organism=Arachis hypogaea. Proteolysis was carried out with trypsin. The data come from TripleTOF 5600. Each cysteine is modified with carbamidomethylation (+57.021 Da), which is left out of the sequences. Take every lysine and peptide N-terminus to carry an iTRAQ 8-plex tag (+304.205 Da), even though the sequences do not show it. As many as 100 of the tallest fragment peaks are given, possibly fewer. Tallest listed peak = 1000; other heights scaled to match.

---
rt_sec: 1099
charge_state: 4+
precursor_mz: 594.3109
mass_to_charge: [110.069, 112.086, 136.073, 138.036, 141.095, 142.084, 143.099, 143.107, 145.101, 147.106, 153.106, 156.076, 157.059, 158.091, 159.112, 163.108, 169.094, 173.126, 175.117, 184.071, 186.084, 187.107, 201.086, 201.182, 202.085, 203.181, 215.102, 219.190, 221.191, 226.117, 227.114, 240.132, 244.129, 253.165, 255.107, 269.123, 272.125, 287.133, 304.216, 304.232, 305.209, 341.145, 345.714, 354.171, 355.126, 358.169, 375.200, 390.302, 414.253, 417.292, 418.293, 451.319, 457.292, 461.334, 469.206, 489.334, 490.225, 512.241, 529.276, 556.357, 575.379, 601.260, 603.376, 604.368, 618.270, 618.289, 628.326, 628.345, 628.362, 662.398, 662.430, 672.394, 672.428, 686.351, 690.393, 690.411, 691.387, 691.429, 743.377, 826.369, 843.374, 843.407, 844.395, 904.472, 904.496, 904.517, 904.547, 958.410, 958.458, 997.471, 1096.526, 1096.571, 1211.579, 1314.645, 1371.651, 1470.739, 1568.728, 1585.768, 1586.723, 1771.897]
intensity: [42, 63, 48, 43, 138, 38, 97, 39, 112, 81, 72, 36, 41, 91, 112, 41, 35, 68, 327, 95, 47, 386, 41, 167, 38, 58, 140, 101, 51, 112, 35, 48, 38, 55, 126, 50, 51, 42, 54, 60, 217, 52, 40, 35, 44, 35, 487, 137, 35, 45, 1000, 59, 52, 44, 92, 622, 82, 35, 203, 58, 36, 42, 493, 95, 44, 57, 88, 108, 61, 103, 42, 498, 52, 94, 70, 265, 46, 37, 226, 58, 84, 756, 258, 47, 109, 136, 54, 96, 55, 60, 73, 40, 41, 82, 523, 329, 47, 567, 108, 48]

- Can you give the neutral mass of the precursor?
  2373.214 Da [(m/z − 1.00728) × 4].

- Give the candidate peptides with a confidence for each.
  LANSVDVGSLRDPQQDAER
Reliability: very strong, 99%

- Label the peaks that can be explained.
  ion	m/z
imm. R-17	112.086
y_1-17	158.091
internal SV-28	159.112
y_1	175.117
internal SV	187.107
internal AE	201.086
internal VD	215.102
internal PQ	226.117
internal VGS	244.129
internal DVG	272.125
y_2-17	287.133
internal DPQ	341.145
y_3-17	358.169
y_3	375.200
a_1	390.302
b_1	418.293
a_2	461.334
internal DPQQ	469.206
b_2	489.334
y_4	490.225
a_3	575.379
y_5-17	601.260
b_3	603.376
y_5	618.289
b_4-18	672.394
b_4	690.411
y_7-17	826.369
y_7	843.407
b_6	904.496
y_8	958.410
y_9-18	1096.526
y_11	1314.645
y_12	1371.651
y_13	1470.739
y_14-17	1568.728
y_14	1585.768